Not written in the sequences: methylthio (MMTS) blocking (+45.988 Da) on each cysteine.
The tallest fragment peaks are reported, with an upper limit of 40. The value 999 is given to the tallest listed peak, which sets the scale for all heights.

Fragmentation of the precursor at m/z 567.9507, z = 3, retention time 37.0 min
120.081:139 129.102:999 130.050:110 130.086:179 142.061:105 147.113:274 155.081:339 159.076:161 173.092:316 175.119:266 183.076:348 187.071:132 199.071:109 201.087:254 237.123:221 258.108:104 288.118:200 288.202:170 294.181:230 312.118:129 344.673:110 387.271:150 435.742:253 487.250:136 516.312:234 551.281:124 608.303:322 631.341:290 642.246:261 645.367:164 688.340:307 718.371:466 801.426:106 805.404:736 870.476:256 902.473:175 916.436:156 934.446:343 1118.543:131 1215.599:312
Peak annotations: y1 +K (147.113), y2 +F (294.181), y4 +QE (551.281), y5 +H (688.340), y5^2 (344.673), y6 +L (801.426), y7 +T (902.473), y9 +SE (1118.543), y10 +P (1215.599), y10^2 (608.303), b5 (487.250), y1-18 (129.102), y1-17 (130.086), int. GEA (258.108), int. TGE (288.118), immonium F (120.081)
Assignment: KTGEAPSETLHQEFK [confident, 99%]
Elemental formula: C74H116N20O26 | Mass error: -3.9 ppm | Bond coverage: 8 of 14 | Residues whose order the peaks leave open: K1-A5, S7-E8, Q12-E13

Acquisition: The biological material was derived from Marchantia polymorpha. Digest: trypsin. Fragmentation by HCD; spectra measured on Orbitrap Exploris 480.